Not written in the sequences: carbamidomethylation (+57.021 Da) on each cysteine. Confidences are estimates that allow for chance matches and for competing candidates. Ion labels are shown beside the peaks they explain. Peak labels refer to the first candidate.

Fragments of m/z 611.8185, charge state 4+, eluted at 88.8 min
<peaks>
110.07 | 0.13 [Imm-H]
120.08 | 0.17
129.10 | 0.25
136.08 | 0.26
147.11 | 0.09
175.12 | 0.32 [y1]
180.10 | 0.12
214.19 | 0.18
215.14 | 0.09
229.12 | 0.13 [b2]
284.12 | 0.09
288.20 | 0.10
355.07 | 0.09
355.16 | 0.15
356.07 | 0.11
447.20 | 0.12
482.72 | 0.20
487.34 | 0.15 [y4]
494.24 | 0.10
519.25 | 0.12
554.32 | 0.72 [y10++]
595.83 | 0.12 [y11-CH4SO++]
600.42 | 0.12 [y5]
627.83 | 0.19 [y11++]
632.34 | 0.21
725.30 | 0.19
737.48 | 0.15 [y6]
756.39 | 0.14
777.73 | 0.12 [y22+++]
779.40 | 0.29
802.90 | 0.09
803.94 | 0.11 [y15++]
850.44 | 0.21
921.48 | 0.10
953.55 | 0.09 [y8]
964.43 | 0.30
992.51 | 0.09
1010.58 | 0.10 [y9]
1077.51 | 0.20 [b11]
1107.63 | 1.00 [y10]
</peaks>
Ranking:
  IN(+0.98)AVAHACPAALM(+15.99)PGSEHLALKR (confidence 95%)
Molecular formula: C105H174N32O31S2
Mass error: -0.6 ppm
Cleavages seen: 12 of 22
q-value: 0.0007
Observed mass: 2443.245 Da
Stretches of unproven order: A3-C8, P9-A11, S16-E17, A20-K22

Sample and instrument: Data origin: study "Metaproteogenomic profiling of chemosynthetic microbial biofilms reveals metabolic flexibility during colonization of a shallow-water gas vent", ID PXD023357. Recorded for this sample: organism: microbial mat metagenome (Epsilon- and Gammaproteobacteria); material: filamentous microbial biofilm; setting: shallow-water marine gas vent, about 3 m depth; extract: total protein, Laemmli buffer and urea, in-gel trypsin digest; method: label-free nanoLC-MS/MS, C18, Q Exactive HF, data-dependent acquisition. The peptides come from proteins digested with trypsin.